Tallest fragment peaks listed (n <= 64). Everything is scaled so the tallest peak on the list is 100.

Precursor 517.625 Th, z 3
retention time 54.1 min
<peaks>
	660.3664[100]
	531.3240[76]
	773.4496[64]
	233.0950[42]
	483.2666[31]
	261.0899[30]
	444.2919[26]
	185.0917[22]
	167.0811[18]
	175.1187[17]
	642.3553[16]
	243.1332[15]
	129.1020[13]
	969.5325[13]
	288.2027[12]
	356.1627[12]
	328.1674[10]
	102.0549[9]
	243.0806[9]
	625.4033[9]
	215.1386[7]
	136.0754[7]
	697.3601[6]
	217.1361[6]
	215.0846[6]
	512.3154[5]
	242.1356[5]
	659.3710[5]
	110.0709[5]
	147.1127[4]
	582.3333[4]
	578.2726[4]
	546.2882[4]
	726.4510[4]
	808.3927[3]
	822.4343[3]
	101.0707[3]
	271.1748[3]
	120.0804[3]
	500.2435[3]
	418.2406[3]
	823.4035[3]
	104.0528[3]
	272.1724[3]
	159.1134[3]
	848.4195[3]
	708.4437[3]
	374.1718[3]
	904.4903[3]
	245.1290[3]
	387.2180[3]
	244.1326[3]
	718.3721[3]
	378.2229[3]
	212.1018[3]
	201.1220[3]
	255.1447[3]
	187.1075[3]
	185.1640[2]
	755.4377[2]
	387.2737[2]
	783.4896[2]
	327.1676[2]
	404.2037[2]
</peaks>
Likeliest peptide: IREILTQDVPNPR
Reliability: 99%
PTMs: none
Explained intensity: 17%
Measured neutral mass: 1549.853 Da
Order not fixed by the main ion series: I1-I4, P10-N11
Fragment matches: 175.1187: y1, 272.1724: y2, 483.2666: y4, 242.1356: y4²⁺, 582.3333: y5, 697.3601: y6, 512.3154: b4, 625.4033: b5, 726.4510: b6, 969.5325: b8, 255.1447: y2-NH3, 808.3927: y7-NH3, 404.2037: y7-H2O²⁺, 708.4437: b6-H2O, 101.0707: imm. Q, 102.0549: imm. E
Likely also present: EMIESGVIR (2+), giving 261.0899: b2, 288.2027: y2, 374.1718: b3, 387.2737: y3, 444.2919: y4, 531.3240: y5, 660.3664: y6, 773.4496: y7, 904.4903: y8

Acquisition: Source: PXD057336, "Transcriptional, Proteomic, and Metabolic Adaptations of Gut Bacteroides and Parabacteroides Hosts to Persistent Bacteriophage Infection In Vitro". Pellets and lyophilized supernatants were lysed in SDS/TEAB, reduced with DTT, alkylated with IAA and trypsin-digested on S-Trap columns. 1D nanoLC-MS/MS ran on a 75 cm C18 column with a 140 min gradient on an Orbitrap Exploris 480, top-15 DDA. The protein sample was treated with trypsin for digestion. Mass spectrometer: Orbitrap Exploris 480. Fragmentation method: HCD.